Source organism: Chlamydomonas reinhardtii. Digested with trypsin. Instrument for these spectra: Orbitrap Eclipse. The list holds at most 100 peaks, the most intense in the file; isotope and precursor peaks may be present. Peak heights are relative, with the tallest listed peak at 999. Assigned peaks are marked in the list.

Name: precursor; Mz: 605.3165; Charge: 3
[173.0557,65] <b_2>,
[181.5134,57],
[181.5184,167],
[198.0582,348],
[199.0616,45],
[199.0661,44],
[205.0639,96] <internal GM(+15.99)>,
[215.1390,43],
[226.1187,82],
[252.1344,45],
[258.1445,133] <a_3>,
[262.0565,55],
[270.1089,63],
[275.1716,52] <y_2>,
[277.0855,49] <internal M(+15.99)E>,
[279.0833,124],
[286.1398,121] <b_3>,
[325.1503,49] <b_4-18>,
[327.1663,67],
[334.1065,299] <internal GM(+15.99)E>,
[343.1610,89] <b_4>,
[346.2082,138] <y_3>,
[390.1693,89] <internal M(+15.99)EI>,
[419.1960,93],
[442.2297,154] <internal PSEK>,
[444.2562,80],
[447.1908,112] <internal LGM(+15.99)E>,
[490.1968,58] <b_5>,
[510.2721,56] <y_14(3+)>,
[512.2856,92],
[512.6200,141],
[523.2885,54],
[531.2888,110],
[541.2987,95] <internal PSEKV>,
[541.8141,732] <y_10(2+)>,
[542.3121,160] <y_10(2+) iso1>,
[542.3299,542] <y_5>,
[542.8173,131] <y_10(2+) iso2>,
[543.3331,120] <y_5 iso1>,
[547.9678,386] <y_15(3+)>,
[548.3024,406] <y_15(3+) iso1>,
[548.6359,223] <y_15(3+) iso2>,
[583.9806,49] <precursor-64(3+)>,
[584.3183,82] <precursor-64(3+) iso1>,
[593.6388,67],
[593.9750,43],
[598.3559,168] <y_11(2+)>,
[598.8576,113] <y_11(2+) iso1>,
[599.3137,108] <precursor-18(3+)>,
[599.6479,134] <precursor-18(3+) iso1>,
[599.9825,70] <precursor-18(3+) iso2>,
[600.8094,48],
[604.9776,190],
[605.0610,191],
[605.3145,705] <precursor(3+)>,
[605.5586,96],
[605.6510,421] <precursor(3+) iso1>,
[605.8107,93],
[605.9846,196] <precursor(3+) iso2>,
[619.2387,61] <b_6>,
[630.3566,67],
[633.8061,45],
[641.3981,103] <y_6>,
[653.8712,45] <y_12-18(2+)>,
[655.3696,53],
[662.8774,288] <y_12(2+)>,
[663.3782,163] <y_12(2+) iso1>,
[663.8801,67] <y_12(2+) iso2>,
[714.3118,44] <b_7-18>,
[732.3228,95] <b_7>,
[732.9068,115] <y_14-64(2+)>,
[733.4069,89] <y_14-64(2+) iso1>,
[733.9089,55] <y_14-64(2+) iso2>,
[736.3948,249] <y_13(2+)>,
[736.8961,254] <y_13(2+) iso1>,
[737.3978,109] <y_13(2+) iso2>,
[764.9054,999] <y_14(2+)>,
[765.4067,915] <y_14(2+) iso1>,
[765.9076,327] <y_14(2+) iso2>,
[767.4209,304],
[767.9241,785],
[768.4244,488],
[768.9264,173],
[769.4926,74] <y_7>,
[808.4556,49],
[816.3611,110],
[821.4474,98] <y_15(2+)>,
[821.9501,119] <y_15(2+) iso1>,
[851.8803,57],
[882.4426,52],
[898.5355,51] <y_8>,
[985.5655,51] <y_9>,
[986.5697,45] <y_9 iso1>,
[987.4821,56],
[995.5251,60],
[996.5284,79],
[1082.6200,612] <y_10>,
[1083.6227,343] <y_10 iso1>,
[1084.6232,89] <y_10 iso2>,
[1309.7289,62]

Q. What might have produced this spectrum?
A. GDLGM(+15.99)EIPSEKVPVAQK (confident)
Probable co-eluting peptide: M(+15.99)MPQTLVLDHVSPATR/3 at m/z 604.64, with b_2 279.08, y_4 444.26, y_5 531.29, y_6 630.36, y_7 767.42, y_8 882.44, y_9 995.53